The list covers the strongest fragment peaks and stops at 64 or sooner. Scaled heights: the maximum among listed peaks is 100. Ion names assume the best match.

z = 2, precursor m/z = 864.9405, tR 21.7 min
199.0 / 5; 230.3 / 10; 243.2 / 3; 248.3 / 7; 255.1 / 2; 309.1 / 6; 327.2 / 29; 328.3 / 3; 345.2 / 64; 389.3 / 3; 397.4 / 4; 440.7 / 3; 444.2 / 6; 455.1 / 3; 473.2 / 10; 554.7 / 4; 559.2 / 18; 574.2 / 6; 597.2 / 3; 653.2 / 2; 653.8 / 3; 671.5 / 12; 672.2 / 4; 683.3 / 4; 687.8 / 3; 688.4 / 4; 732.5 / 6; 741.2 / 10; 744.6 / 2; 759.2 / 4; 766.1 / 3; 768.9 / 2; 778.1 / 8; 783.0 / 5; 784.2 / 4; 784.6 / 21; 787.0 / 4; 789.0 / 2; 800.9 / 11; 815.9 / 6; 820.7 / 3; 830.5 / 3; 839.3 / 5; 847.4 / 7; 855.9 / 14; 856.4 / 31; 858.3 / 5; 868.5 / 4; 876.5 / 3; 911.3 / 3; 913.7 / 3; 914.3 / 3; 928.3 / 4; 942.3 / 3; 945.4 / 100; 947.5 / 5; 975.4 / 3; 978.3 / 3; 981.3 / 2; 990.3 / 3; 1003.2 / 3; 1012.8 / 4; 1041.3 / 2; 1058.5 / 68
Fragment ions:
248.3	y2 +TK
345.2	y3 +P
473.2	y4 +K
574.2	y5 +T
671.5	y6 +P
784.6	y7 +L
444.2	b4
559.2	b5 +D
688.4	b6 +E
759.2	b7 +A
830.5	b8 +A
945.4	b9 +D
1058.5	b10 +L
230.3	y2-H2O
327.2	y3-H2O
741.2	b7-H2O
856.4	p-H2O++
Ranking:
#1 RSAEDEAADLPTKPTK, 99%
Modified residues: none
Chemical formula: C72H121N21O28
Protein match: PEST proteolytic signal-containing nuclear protein (Pcnp, Q6P8I4)
Position in protein: 52-67
Taxon: Mus musculus

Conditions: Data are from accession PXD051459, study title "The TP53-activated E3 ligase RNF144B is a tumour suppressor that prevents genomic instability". Taxon: Mus musculus. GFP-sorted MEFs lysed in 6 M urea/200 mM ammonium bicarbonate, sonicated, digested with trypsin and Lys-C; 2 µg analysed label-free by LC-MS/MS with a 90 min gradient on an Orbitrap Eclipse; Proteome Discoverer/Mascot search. The sample: material: oncogene-expressing (E1A, HRas G12V) mouse embryonic fibroblasts; genotype: control shRNA (Renilla); medium: DMEM with 10% FBS. Peptides were generated by digestion with trypsin. Data were collected with HCD fragmentation on Orbitrap Eclipse. Fragment tolerance: 0.5 m/z.